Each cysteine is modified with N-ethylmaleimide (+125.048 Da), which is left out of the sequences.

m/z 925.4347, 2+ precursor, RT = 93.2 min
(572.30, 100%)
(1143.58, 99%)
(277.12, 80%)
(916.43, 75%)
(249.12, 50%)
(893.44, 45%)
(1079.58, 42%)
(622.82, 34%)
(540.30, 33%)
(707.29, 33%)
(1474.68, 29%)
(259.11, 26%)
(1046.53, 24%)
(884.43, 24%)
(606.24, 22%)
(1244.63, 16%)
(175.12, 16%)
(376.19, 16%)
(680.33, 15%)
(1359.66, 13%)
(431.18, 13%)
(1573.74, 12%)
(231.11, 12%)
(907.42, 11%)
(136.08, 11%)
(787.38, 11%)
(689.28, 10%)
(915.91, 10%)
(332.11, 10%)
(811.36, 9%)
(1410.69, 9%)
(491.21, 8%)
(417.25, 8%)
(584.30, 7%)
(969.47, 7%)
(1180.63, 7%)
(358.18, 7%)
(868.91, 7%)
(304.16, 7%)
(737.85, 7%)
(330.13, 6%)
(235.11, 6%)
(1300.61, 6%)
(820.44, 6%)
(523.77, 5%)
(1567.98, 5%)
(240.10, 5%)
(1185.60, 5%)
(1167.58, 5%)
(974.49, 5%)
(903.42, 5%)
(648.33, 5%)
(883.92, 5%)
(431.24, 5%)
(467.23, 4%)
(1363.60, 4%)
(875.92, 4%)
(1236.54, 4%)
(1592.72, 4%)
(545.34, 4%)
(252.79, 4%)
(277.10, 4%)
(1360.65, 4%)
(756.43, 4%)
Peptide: [Acetyl]-AYVDDTPPEQM[Oxidation]KLER
Confidence: 0.80
Measured neutral mass: 1848.855 Da
Interpreted peaks:
(572.30, 100%) [y9^2]
(1143.58, 99%) [y9]
(277.12, 80%) [b2]
(916.43, 75%) [parent-18^2]
(249.12, 50%) [a2]
(893.44, 45%) [parent-64^2]
(1079.58, 42%) [y9-64]
(622.82, 34%) [y10^2]
(540.30, 33%) [y9-64^2]
(707.29, 33%) [b6]
(1474.68, 29%) [y12]
(259.11, 26%) [b2-18]
(1046.53, 24%) [y8]
(884.43, 24%) [?]
(606.24, 22%) [b5]
(1244.63, 16%) [y10]
(175.12, 16%) [y1]
(376.19, 16%) [b3]
(680.33, 15%) [y11^2]
(1359.66, 13%) [y11]
(431.18, 13%) [internal-VDDT]
(1573.74, 12%) [y13]
(231.11, 12%) [?]
(907.42, 11%) [?]
(136.08, 11%) [imm. Y]
(787.38, 11%) [y13^2]
(689.28, 10%) [b6-18]
(915.91, 10%) [?]
(332.11, 10%) [internal-DDT]
(811.36, 9%) [?]
(1410.69, 9%) [y12-64]
(491.21, 8%) [b4]
(417.25, 8%) [y3]
(584.30, 7%) [?]
(969.47, 7%) [?]
(1180.63, 7%) [y10-64]
(358.18, 7%) [b3-18]
(868.91, 7%) [y14^2]
(304.16, 7%) [y2]
(737.85, 7%) [y12^2]
(330.13, 6%) [internal-VDD]
(235.11, 6%) [?]
(1300.61, 6%) [?]
(820.44, 6%) [y6]
(523.77, 5%) [y8^2]
(1567.98, 5%) [?]
(240.10, 5%) [?]
(1185.60, 5%) [?]
(1167.58, 5%) [?]
(974.49, 5%) [?]
(903.42, 5%) [?]
(648.33, 5%) [y11-64^2]
(883.92, 5%) [?]
(431.24, 5%) [?]
(467.23, 4%) [?]
(1363.60, 4%) [?]
(875.92, 4%) [?]
(1236.54, 4%) [?]
(1592.72, 4%) [?]
(545.34, 4%) [y4]
(252.79, 4%) [?]
(277.10, 4%) [?]
(1360.65, 4%) [?]
(756.43, 4%) [y6-64]

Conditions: Sample: Drosophila melanogaster. Sample details: strain: S2R+; material: cells; genotype: control knockdown (lacZ dsRNA). Digestion protease: trypsin. Peptides were fragmented with HCD and the spectra were recorded on Q Exactive Plus.